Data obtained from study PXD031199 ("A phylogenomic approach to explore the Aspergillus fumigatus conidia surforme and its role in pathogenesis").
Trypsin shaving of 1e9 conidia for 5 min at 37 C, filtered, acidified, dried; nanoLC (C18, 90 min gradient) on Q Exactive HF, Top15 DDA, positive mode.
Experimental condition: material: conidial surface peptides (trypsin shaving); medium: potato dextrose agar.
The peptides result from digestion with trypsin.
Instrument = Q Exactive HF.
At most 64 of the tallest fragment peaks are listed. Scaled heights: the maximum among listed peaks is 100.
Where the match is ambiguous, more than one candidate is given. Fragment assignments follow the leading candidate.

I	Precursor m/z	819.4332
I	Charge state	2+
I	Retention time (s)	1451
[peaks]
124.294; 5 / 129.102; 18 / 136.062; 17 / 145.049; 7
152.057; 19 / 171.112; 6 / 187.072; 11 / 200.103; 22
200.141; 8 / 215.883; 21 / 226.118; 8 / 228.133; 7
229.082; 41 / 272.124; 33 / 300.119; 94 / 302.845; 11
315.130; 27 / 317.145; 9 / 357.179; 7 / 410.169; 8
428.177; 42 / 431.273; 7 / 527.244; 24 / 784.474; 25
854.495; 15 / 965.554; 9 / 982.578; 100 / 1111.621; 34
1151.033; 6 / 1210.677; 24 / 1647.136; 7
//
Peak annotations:
y3: 431.27
y6: 784.47
y8: 982.58
y9: 1111.62
y10: 1210.68
b2: 229.08
b3: 300.12
b4: 428.18
b5: 527.24
y1-H2O: 129.10
y8-NH3: 965.55
b4-H2O: 410.17
a3: 272.12
int DA: 187.07
int AQ: 200.10
int QV-CO: 200.14
int PQ: 226.12
int QV: 228.13
int DAQ: 315.13
int QVE: 357.18
Match: [Acetyl]-ADAQVEPTPQKQRK
ID confidence: 99%
Calculated monoisotopic mass: 1636.8533 Da | Mass error: -0.9 ppm | Share of listed intensity explained: 82%